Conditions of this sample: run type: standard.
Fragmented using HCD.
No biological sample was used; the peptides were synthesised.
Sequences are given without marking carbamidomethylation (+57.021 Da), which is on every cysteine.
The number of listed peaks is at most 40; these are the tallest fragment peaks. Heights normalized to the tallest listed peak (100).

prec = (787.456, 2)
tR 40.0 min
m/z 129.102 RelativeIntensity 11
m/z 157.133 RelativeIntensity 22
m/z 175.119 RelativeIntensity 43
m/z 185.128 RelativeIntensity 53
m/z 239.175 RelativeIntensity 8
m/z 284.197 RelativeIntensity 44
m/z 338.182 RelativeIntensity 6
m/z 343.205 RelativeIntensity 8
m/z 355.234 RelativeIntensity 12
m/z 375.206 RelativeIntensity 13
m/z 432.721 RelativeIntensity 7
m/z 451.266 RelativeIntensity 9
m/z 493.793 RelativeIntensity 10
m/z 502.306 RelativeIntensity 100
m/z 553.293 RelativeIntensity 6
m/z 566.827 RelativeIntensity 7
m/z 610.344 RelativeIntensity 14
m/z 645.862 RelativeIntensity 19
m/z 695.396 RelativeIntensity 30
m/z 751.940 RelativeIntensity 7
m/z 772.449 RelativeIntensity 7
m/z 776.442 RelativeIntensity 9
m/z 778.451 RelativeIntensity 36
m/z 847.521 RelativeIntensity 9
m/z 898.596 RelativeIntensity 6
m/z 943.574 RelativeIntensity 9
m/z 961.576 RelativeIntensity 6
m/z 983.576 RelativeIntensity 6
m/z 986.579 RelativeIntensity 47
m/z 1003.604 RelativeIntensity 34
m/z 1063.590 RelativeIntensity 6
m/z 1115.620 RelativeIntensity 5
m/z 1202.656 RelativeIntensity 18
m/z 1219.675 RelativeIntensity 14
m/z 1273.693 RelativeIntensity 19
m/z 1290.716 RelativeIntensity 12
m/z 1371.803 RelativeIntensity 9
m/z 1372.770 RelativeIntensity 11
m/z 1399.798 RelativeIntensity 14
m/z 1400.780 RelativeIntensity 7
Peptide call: ALVASEPLSVRLYR
ID confidence: near certain
Modifications: none
Precursor neutral mass: 1572.897 Da
Fragment annotation: 157.133 a2; 175.119 y1; 185.128 b2; 284.197 b3; 338.182 y2; 355.234 b4; 451.266 y3; 493.793 y8-NH3(2+); 502.306 y8(2+); 553.293 b6-H2O; 566.827 y9(2+); 610.344 y10(2+); 645.862 y11(2+); 695.396 y12(2+); 751.940 y13(2+); 776.442 y6-NH3; 778.451 precursor-H2O(2+); 986.579 y8-NH3; 1003.604 y8; 1115.620 y9-NH3; 1202.656 y10-NH3; 1219.675 y10; 1273.693 y11-NH3; 1290.716 y11; 1371.803 a13; 1372.770 y12-NH3; 1399.798 b13